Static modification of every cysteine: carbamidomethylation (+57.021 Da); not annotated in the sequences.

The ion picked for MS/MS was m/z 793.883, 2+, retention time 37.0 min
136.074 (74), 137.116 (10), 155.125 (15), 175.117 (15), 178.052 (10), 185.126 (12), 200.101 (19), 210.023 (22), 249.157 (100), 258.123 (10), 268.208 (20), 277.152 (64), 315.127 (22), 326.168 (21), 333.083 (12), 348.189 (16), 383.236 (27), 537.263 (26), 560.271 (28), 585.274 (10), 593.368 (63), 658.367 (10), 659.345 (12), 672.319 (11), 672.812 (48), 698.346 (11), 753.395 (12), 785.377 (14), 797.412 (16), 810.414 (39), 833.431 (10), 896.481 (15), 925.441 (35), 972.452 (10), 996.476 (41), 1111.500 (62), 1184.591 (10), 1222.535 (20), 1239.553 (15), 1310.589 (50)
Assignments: 136.074 is imm. Y | 137.116 is y1-H2O | 155.125 is y1 | 200.101 is int. AQ | 249.157 is a2 | 268.208 is y2 | 277.152 is b2 | 315.127 is int. AQD | 326.168 is int. PID | 333.083 is int. DGC | 348.189 is b3 | 383.236 is y3 | 593.368 is y5 | 753.395 is y6 | 810.414 is y7 | 925.441 is y8 | 996.476 is y9 | 1111.500 is y10 | 1222.535 is y11-NH3 | 1239.553 is y11 | 1310.589 is y12
Proposed sequence: LYAQDADGCPIDIK[Label:13C(6)15N(2)]
How sure: very strong
Modified residues: a heavy SILAC label on K14 | Formula: C62[13C]6H107N15[15N]2O24S | Theoretical neutral mass: 1585.7538 Da | Share of listed intensity explained: 71% | Protein: Filamin-C (FLNC, Q14315) | Position in protein: 704-717

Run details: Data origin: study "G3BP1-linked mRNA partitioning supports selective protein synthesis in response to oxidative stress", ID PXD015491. Origin (species): Homo sapiens. For digestion, trypsin was used. MS instrument: Orbitrap Fusion Lumos | fragmentation: HCD.